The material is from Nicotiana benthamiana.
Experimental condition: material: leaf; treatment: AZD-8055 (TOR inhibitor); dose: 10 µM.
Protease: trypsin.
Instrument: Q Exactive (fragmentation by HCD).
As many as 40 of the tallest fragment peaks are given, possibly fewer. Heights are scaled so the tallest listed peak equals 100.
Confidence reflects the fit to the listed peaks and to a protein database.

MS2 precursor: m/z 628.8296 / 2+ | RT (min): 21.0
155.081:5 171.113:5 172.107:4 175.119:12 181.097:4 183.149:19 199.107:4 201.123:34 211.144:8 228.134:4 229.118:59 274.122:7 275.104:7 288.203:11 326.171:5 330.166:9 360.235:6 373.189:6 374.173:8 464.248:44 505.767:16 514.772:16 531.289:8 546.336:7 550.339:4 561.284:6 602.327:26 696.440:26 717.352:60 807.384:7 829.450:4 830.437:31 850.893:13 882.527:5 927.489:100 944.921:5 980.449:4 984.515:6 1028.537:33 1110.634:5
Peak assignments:
  171.113 internal TP-CO
  175.119 y1
  181.097 internal TP-H2O
  183.149 internal PI-CO
  199.107 internal TP
  201.123 a2
  211.144 internal PI
  229.118 b2
  288.203 y2
  326.171 internal PID
  330.166 b3
  464.248 y8++
  505.767 y9-H2O++
  514.772 y9++
  531.289 y4
  602.327 y5
  717.352 y6
  830.437 y7
  927.489 y8
  1028.537 y9
Hits:
1) VETPIDANEIR, almost certain, 99%
Chemical formula: C53H89N15O20; Calculated mass: 1255.6408 Da; Precursor error: +3.0 ppm; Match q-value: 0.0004; Neutral mass: 1255.645 Da